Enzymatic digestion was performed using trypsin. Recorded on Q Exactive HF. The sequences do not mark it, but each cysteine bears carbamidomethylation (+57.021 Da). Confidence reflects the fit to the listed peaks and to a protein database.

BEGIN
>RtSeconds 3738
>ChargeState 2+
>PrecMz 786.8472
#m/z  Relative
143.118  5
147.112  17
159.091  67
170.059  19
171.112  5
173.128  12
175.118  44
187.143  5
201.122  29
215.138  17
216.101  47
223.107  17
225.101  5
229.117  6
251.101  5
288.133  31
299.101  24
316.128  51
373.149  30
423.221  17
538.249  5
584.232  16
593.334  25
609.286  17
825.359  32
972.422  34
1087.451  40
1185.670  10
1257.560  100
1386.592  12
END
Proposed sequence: WEGLDFSEADFEK
Certainty: 99%
Molecular formula: C72H97N15O25
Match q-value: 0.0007
Precursor neutral mass: 1571.680 Da
Ion assignments: y1 +K 147.112, y3 +FE 423.221, y4 +D 538.249, y5 +A 609.286, y7 +SE 825.359, y8 +F 972.422, y9 +D 1087.451, y11 +GL 1257.560, y12 +E 1386.592, b2 +WE 316.128, b3 +G 373.149, a2 288.133, int. GL-CO 143.118, int. GL 171.112, int. LD-CO 201.122, int. LD 229.117, imm. W 159.091